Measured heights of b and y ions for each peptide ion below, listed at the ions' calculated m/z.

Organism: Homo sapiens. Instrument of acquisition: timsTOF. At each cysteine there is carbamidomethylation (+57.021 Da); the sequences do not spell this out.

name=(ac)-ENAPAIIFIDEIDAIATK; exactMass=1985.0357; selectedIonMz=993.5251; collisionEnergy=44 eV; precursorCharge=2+
m/z | Height | ion
--- | --- | ---
248.160 | 31 | y2
286.103 | 80 | b2
319.198 | 100 | y3
357.140 | 99 | b3
432.282 | 54 | y4
525.230 | 61 | b5
618.346 | 75 | y6
638.314 | 77 | b6
731.430 | 36 | y7
751.398 | 84 | b7
860.472 | 43 | y8
898.467 | 39 | b8
975.499 | 54 | y9
1011.551 | 55 | b9
1088.583 | 27 | y10
1126.578 | 32 | b10
1235.652 | 27 | y11
1255.620 | 29 | b11
1348.736 | 52 | y12
1461.820 | 65 | y13
1483.731 | 21 | b13
1629.910 | 39 | y15
//

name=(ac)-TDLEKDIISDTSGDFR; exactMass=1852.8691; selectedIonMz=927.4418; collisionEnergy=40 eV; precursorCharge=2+
m/z | Height | ion
--- | --- | ---
259.092 | 37 | b2
322.187 | 92 | y2
372.177 | 76 | b3
437.214 | 55 | y3
501.219 | 86 | b4
581.268 | 70 | y5
629.314 | 85 | b5
682.315 | 61 | y6
744.341 | 86 | b6
797.342 | 46 | y7
857.425 | 100 | b7
884.374 | 94 | y8
970.509 | 32 | b8
997.458 | 66 | y9
1110.543 | 34 | y10
1172.568 | 39 | b10
1225.570 | 62 | y11
1273.616 | 25 | b11
1353.664 | 37 | y12
1360.648 | 35 | b12
1482.707 | 64 | y13
1532.696 | 33 | b14
//

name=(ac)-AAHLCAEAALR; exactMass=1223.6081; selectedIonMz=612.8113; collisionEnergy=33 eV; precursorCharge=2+
m/z | Height | ion
--- | --- | ---
322.151 | 100 | b3
430.277 | 32 | y4
435.235 | 47 | b4
559.320 | 67 | y5
595.266 | 33 | b5
630.357 | 87 | y6
790.388 | 74 | y7
903.472 | 94 | y8
937.420 | 47 | b9
1040.531 | 38 | y9
//

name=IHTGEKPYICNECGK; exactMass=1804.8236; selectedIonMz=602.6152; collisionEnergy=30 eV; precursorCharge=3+
m/z | Height | ion
--- | --- | ---
251.150 | 65 | b2
352.198 | 62 | b3
364.165 | 85 | y3
463.740 | 100 | b8²⁺
493.208 | 62 | y4
538.262 | 44 | b5
570.744 | 71 | y9²⁺
634.792 | 61 | y10²⁺
721.840 | 48 | b12²⁺
727.824 | 98 | y12²⁺
763.410 | 30 | b7
767.281 | 64 | y6
778.348 | 70 | y13²⁺
846.877 | 48 | y14²⁺
880.365 | 51 | y7
1039.557 | 47 | b9
1043.428 | 37 | y8
1140.481 | 58 | y9
//

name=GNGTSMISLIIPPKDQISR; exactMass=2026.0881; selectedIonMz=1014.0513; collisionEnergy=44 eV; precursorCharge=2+
m/z | Height | ion
--- | --- | ---
503.294 | 72 | y4
548.213 | 54 | b6
661.297 | 56 | b7
748.329 | 41 | b8
861.413 | 100 | b9
940.521 | 44 | y8
1053.605 | 97 | y9
1087.582 | 50 | b11
1166.689 | 50 | y10
1524.809 | 40 | b15
//

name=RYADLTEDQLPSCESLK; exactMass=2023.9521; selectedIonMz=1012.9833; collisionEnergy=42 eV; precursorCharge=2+
m/z | Height | ion
--- | --- | ---
391.209 | 100 | b3
820.387 | 77 | y7
1061.530 | 22 | y9
1092.496 | 49 | b9
1205.580 | 57 | b10
1302.632 | 35 | b11
//

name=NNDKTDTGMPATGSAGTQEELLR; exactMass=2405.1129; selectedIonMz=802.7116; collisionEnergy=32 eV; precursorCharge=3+
m/z | Height | ion
--- | --- | ---
288.203 | 20 | y2
401.287 | 19 | y3
444.743 | 66 | y7²⁺
472.215 | 25 | b4
473.254 | 38 | y8²⁺
489.203 | 60 | b9²⁺
508.772 | 47 | y9²⁺
530.330 | 20 | y4
537.730 | 23 | b10²⁺
552.288 | 26 | y10²⁺
573.248 | 75 | b11²⁺
573.263 | 40 | b5
580.799 | 57 | y11²⁺
623.772 | 27 | b12²⁺
631.323 | 38 | y12²⁺
652.283 | 9 | b13²⁺
659.372 | 24 | y5
688.290 | 26 | b6
695.799 | 61 | b14²⁺
715.368 | 100 | y14²⁺
731.317 | 26 | b15²⁺
759.828 | 59 | b16²⁺
780.888 | 31 | y15²⁺
787.431 | 36 | y6
789.337 | 11 | b7
810.352 | 37 | b17²⁺
846.359 | 40 | b8
859.923 | 12 | y17²⁺
888.479 | 48 | y7
938.903 | 21 | b19²⁺
945.500 | 69 | y8
967.960 | 27 | y19²⁺
977.399 | 66 | b9
1003.424 | 24 | b20²⁺
1016.537 | 24 | y9
1032.007 | 18 | y20²⁺
1059.966 | 29 | b21²⁺
1089.521 | 14 | y21²⁺
1103.569 | 50 | y10
1116.508 | 28 | b22²⁺
1145.489 | 10 | b11
1160.591 | 24 | y11
1246.537 | 16 | b12
1261.638 | 19 | y12
1303.558 | 13 | b13
1332.675 | 31 | y13
1429.728 | 14 | y14
1518.649 | 16 | b16
1617.790 | 13 | y16
//

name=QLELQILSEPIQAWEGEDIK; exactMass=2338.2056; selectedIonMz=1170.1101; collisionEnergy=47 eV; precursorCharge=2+
m/z | Height | ion
--- | --- | ---
371.193 | 52 | b3
375.224 | 100 | y3
484.277 | 24 | b4
612.335 | 50 | b5
725.419 | 31 | b6
838.503 | 39 | b7
876.410 | 19 | y7
925.535 | 44 | b8
947.447 | 24 | y8
1054.578 | 56 | b9
1188.589 | 68 | y10
1264.715 | 32 | b11
1285.642 | 54 | y11
1392.773 | 39 | b12
1501.717 | 24 | y13
//

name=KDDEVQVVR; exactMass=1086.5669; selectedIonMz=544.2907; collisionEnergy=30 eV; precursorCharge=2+
m/z | Height | ion
--- | --- | ---
244.129 | 12 | b2
274.187 | 6 | y2
359.156 | 9 | b3
373.256 | 9 | y3
488.199 | 9 | b4
501.314 | 25 | y4
587.267 | 9 | b5
600.383 | 36 | y5
715.326 | 4 | b6
729.425 | 28 | y6
814.394 | 14 | b7
844.452 | 58 | y7
913.463 | 9 | b8
959.479 | 100 | y8
//

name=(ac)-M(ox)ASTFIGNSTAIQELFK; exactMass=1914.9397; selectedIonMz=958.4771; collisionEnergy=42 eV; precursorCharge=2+
m/z | Height | ion
--- | --- | ---
294.181 | 100 | y2
407.265 | 50 | y3
449.170 | 60 | b4
536.308 | 23 | y4
596.238 | 67 | b5
664.366 | 90 | y5
709.323 | 56 | b6
766.344 | 46 | b7
777.451 | 58 | y6
848.488 | 34 | y7
880.387 | 26 | b8
949.535 | 37 | y8
967.419 | 23 | b9
1036.567 | 40 | y9
1150.610 | 47 | y10
1207.632 | 49 | y11
1320.716 | 24 | y12
1568.832 | 26 | y14
//

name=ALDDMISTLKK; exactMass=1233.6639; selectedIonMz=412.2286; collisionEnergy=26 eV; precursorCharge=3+
m/z | Height | ion
--- | --- | ---
415.182 | 36 | b4
489.340 | 59 | y4
576.372 | 55 | y5
689.456 | 100 | y6
820.496 | 18 | y7
1050.550 | 43 | y9
//

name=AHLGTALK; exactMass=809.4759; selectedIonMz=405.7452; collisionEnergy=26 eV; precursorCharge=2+
m/z | Height | ion
--- | --- | ---
260.197 | 42 | y2
322.187 | 52 | b3
432.282 | 26 | y4
480.257 | 42 | b5
489.303 | 100 | y5
551.294 | 70 | b6
602.387 | 36 | y6
664.378 | 91 | b7
739.446 | 19 | y7
//

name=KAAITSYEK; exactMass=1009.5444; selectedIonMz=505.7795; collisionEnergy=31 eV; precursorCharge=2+
m/z | Height | ion
--- | --- | ---
271.176 | 40 | b3
276.155 | 33 | y2
384.261 | 20 | b4
439.219 | 46 | y3
485.308 | 39 | b5
526.251 | 27 | y4
572.340 | 84 | b6
627.298 | 95 | y5
735.404 | 23 | b7
740.383 | 41 | y6
811.420 | 100 | y7
864.446 | 61 | b8
882.457 | 51 | y8
//

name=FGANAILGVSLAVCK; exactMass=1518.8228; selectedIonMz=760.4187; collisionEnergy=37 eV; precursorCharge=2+
m/z | Height | ion
--- | --- | ---
205.097 | 35 | b2
276.134 | 29 | b3
307.143 | 14 | y2
390.177 | 33 | b4
406.212 | 13 | y3
461.214 | 39 | b5
477.249 | 19 | y4
574.298 | 62 | b6
590.333 | 29 | y5
677.365 | 31 | y6
687.382 | 28 | b7
744.404 | 19 | b8
776.433 | 16 | y7
833.455 | 38 | y8
843.472 | 19 | b9
930.504 | 8 | b10
946.539 | 100 | y9
1043.588 | 22 | b11
1059.623 | 49 | y10
1114.625 | 20 | b12
1130.660 | 14 | y11
1213.694 | 15 | b13
1244.703 | 17 | y12
//